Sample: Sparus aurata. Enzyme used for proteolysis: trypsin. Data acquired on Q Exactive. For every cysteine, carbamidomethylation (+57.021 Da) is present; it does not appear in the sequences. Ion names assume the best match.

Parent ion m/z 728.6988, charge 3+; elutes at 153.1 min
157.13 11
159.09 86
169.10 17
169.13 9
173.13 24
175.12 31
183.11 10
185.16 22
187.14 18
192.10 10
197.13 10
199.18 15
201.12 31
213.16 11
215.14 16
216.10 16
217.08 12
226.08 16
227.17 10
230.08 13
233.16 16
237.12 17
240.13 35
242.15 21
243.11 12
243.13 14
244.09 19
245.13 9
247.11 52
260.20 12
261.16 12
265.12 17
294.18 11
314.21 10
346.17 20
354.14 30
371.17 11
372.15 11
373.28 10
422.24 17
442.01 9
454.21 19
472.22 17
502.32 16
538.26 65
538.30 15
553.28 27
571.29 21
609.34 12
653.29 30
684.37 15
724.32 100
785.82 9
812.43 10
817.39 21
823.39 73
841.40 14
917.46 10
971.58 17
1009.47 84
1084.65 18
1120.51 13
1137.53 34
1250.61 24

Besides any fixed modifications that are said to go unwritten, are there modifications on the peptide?
No, none.

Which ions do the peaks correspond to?
y1 at 175.12; y4 at 538.26; y5 at 653.29; y6 at 724.32; y7 at 823.39; y8 at 1009.47; y9 at 1137.53; y10 at 1250.61; b2 at 265.12; y9-NH3 at 1120.51; b2-H2O at 247.11; b3-H2O at 346.17; b8-H2O at 817.39; a2 at 237.12; int. PA at 169.10; int. VP-CO at 169.13; int. TV-CO at 173.13; int. TV-H2O at 183.11; int. VI-CO at 185.16; int. VP at 197.13; int. TV at 201.12; int. VI at 213.16; int. SE at 217.08; int. PAA at 240.13; int. IQ at 242.15; int. TVI at 314.21; int. PAAM at 371.17; int. PAAMT at 472.22; int. PAAMTV at 571.29; Imm-W at 159.09

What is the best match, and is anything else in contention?
- YTVPAAMTVIQWVADFSER	near certain

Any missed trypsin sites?
None were missed.

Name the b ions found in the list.
b2.

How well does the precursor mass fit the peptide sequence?
The m/z calculates to 728.6980, so the error is +1.1 ppm.